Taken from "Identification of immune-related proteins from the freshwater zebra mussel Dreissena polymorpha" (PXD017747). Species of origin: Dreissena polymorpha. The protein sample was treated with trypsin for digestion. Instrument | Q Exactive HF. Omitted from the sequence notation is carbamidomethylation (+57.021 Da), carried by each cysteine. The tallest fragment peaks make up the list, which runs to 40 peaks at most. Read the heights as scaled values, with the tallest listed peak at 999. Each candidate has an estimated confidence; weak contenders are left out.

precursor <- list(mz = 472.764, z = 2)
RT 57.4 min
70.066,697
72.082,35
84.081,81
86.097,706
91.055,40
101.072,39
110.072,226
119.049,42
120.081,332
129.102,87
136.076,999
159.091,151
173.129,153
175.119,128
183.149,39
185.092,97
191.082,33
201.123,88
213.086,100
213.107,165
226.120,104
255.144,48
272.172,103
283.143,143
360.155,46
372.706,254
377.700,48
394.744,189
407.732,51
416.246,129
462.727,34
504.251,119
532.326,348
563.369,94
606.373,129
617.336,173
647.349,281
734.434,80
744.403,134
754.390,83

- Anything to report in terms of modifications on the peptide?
  None.

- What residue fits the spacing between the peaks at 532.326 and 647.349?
  Difference 115.023, in line with aspartate (D) (residue mass 115.027).

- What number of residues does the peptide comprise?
  Length: 8 residues.

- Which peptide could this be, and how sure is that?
  ISPDFIPR
Probability: 0.99

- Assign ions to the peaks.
  70.066 Imm-P, 86.097 Imm-L/I, 120.081 Imm-F, 173.129 a2, 175.119 y1, 185.092 int(SP), 201.123 b2, 213.086 int(PD), 255.144 y2-NH3, 272.172 y2, 360.155 int(PDF), 372.706 y6++, 532.326 y4, 647.349 y5, 744.403 y6

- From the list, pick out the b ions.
  b2.

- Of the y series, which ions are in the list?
  y1, y2, y4, y5 and y6.